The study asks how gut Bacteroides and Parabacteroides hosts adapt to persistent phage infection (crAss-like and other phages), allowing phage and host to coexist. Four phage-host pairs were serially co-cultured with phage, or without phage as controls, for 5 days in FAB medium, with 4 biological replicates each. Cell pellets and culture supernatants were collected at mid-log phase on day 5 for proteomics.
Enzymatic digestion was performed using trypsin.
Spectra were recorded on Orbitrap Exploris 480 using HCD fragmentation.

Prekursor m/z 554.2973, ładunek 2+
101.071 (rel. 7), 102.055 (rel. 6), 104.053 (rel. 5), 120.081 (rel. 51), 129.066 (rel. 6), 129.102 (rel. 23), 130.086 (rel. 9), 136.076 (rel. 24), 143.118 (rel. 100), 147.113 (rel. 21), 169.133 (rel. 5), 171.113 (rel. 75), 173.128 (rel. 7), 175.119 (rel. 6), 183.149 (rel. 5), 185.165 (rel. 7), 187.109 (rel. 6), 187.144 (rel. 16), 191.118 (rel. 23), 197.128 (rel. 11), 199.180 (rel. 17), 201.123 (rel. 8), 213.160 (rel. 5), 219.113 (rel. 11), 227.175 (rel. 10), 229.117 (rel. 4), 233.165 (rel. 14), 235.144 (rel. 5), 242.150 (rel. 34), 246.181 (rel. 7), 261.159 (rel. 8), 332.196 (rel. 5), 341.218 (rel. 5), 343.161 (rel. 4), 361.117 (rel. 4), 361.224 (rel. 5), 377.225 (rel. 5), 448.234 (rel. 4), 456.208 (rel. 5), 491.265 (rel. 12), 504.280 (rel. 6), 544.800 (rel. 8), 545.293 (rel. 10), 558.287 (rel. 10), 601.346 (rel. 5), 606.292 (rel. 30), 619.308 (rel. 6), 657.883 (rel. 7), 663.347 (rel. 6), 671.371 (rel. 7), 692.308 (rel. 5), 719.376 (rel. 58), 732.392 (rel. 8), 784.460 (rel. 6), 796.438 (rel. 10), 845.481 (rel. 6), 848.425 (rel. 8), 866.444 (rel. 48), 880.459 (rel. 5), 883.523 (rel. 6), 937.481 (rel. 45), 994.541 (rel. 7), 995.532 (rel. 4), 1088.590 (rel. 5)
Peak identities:
104.053  imm M
120.081  imm F
129.102  y1-H2O
130.086  y1-NH3
143.118  a2
147.113  y1
171.113  b2
191.118  internal AF-CO
201.123  internal ID-CO
219.113  internal AF
229.117  internal ID
233.165  internal FI-CO
242.150  b3
246.181  y2
261.159  internal FI
332.196  internal LAF
343.161  internal IDN
361.117  internal DNM
377.225  y3
491.265  y4
545.293  precursor-H2O^2
606.292  y5
719.376  y6
848.425  y7-H2O
866.444  y7
937.481  y8
First choice: GLAFIDNMVK
P(correct): 99%
Chemical formula: C50H82N12O14S; Calculated mass: 1106.5794 Da; Intensity explained: 69%; Measured neutral mass: 1106.580 Da
Further peaks fit a co-eluting peptide: AGGYLIDKILDTAGQK/3 at m/z 554.97, with b2 129.066, y5 504.280, y6 619.308, y7 732.392, y10 1088.590